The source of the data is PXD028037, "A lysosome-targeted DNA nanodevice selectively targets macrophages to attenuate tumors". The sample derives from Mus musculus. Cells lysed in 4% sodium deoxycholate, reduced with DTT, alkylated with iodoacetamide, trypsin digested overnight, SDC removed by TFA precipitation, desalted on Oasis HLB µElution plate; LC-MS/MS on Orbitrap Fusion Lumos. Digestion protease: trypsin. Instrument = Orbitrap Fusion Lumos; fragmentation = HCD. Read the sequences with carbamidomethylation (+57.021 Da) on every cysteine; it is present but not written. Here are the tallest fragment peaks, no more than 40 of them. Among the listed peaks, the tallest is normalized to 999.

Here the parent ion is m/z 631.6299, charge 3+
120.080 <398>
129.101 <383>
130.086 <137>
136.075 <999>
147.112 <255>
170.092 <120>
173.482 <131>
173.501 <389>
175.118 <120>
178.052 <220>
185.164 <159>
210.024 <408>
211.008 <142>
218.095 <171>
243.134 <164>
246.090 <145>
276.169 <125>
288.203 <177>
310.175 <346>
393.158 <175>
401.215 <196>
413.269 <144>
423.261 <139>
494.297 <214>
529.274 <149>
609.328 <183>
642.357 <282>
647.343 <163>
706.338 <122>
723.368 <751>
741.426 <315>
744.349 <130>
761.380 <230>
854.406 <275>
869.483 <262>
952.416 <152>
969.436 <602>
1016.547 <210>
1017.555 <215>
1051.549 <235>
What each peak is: imm F = 120.080, y1-H2O = 129.101, y1-NH3 = 130.086, imm Y = 136.075, y1 = 147.112, int(MN-CO) = 218.095, int(LE) = 243.134, int(MN) = 246.090, b2 = 276.169, y2 = 310.175, y3 = 423.261, y4 = 494.297, y5 = 609.328, b5 = 647.343, y6-NH3 = 706.338, y6 = 723.368, b6-NH3 = 744.349, b6 = 761.380, y7 = 854.406, y8-NH3 = 952.416, y8 = 969.436
First choice: FKLEENYN[+0.9840]MNDALYK, probability 0.99
Modified residues: deamidation on N8 | Molecular formula: C85H125N19O28S | Monoisotopic mass: 1891.8662 Da | Backbone bonds with an ion: 11 of 14 | Neutral mass: 1891.868 Da | Order not shown by the fragments: F1-K2, L3-E5